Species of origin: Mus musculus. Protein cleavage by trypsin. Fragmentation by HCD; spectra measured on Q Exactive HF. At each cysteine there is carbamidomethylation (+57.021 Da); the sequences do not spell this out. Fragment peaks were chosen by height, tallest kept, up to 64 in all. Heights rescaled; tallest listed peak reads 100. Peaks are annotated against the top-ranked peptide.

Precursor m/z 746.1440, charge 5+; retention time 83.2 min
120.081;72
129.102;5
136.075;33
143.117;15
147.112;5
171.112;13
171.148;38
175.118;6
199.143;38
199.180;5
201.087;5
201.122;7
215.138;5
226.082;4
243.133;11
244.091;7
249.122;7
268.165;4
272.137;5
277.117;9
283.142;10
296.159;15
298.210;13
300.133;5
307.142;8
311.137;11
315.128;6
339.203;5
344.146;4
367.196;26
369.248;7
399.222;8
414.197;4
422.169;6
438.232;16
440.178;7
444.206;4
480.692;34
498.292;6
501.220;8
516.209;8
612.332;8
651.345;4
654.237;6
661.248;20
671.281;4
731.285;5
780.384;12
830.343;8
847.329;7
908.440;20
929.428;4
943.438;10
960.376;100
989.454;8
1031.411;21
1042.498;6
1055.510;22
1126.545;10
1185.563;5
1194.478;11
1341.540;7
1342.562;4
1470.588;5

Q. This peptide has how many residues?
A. Residues: 31.

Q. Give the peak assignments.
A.
| m/z | ion |
|---|---|
| 120.081 | imm. F |
| 129.102 | y1-H2O |
| 136.075 | imm. Y |
| 143.117 | int. VA-CO |
| 147.112 | y1 |
| 171.112 | int. VA |
| 171.148 | a2 |
| 199.143 | b2 |
| 201.087 | int. AE |
| 215.138 | int. IE-CO |
| 226.082 | int. EN-H2O |
| 243.133 | int. IE |
| 244.091 | int. EN |
| 249.122 | int. EF-CO |
| 272.137 | int. P[Oxidation]W-CO |
| 277.117 | int. EF |
| 283.142 | int. FY-CO |
| 298.210 | b3 |
| 300.133 | int. P[Oxidation]W |
| 307.142 | y2 |
| 311.137 | int. FY |
| 315.128 | int. AEN |
| 344.146 | int. DDI |
| 369.248 | b4 |
| 399.222 | int. VVAE |
| 414.197 | int. VAEN |
| 422.169 | int. EFY-H2O |
| 440.178 | int. EFY |
| 444.206 | y3 |
| 480.692 | y7(2+) |
| 498.292 | b5 |
| 501.220 | y4 |
| 516.209 | y8(2+) |
| 612.332 | b6 |
| 661.248 | y5 |
| 671.281 | y10(2+) |
| 847.329 | y6 |
| 960.376 | y7 |
| 989.454 | b9 |
| 1031.411 | y8 |
| 1194.478 | y9 |
| 1341.540 | y10 |
| 1470.588 | y11 |

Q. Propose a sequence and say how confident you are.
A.
1. VVVAENFDDIVNEEDKDVLIEFYAP[Oxidation]WCGHCK (fairly high, 90%)

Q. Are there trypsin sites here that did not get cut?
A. The enzyme failed to cut after K16, giving a count of 1.